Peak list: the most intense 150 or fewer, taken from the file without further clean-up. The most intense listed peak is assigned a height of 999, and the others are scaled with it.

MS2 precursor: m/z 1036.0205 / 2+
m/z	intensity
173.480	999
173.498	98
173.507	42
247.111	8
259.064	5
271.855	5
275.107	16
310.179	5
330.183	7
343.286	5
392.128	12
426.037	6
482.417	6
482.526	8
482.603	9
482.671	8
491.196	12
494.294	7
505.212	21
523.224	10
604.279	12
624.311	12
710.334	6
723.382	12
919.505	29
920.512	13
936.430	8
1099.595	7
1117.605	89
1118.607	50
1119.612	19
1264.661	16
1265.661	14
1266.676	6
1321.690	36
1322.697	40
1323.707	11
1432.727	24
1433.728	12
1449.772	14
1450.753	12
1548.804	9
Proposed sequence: LC(cm)FTVQGFPTPVVQWYK
Match probability: 99%
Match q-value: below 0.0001
Neutral mass: 2070.026 Da
Residues whose order the peaks leave open: L1-C2, F3-T4, P9-T10, P11-V12, Q14-W15, Y16-K17
Fragment ions:
mz,ion
310.179,y2
624.311,y4
723.382,y5
919.505,y7
1117.605,y9
1264.661,y10
1321.690,y11
1449.772,y12
1548.804,y13
275.107,b2
523.224,b4
1099.595,y9-H2O
1432.727,y12-NH3
505.212,b4-H2O
604.279,b5-H2O
936.430,b8-H2O
247.111,a2
920.512,y7 M+1
1118.607,y9 M+1
1119.612,y9 M+2
1265.661,y10 M+1
1266.676,y10 M+2
1322.697,y11 M+1
1323.707,y11 M+2
1433.728,y12-NH3 M+1

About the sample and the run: The sample analysed here came from Sus scrofa. Sample conditions: material: vocal fold; treatment: native (not decellularized). Proteolysis was carried out with trypsin. The measurements were made on Orbitrap Fusion.